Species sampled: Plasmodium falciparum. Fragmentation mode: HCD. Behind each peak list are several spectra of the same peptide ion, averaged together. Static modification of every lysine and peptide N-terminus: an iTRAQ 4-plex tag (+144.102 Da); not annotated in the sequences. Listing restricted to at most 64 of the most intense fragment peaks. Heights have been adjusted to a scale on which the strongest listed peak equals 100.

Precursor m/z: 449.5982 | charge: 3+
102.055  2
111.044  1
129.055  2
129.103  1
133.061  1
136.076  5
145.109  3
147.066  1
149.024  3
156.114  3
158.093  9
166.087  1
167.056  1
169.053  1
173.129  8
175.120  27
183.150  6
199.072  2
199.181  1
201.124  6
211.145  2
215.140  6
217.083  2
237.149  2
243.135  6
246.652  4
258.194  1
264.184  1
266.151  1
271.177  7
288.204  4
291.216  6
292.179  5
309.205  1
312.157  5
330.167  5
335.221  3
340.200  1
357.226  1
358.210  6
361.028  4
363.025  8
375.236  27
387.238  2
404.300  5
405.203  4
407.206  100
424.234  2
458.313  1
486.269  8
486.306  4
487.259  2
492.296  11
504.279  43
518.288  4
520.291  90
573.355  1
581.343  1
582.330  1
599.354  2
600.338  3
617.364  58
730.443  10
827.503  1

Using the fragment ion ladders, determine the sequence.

The precursor's neutral mass is 1345.773 Da, given m/z 449.5982 and charge 3+.

y ladder, starting at 19.018 for water plus a proton, read from the C-terminus:
y1 175.120: +156.102 = R
y2 288.204: +113.084 = L/I
y3 375.236: +87.032 = S
y4 504.279: +129.043 = E
y? 827.503: +323.224 = a gap (residues unknown)
MH+ minus the last y ion: 519.28 = a gap (residues unknown)

Stepping through the b ions from the N-terminus, beginning from a proton (1.007):
b1 292.179: +291.172 = F with the terminal +144.10
b2 407.206: +115.027 = D
b3 520.291: +113.085 = L/I

The steps fix FDL[gap 323.224]ESLR, where a mass stands for residues that they leave open. L stands for leucine or isoleucine, which have the same mass.

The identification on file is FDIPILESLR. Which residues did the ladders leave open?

- PIL: calculated 323.221, observed 323.224
The peptide's calculated mass is 1345.773 Da.

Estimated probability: 99%
Assigned peaks:
175.120 y1
288.204 y2
375.236 y3
504.279 y4
827.503 y7
292.179 b1
407.206 b2
520.291 b3
158.093 y1-NH3
271.177 y2-NH3
357.226 y3-H2O
358.210 y3-NH3
486.269 y4-H2O
600.338 y5-NH3
264.184 a1
492.296 a3
173.129 internal-SL-CO
183.150 internal-IP-CO
199.072 internal-ES-H2O
201.124 internal-SL
211.145 internal-IP
215.140 internal-LE-CO
217.083 internal-ES
243.135 internal-LE
312.157 internal-LES-H2O
330.167 internal-LES
102.055 immonium E
145.109 whole tag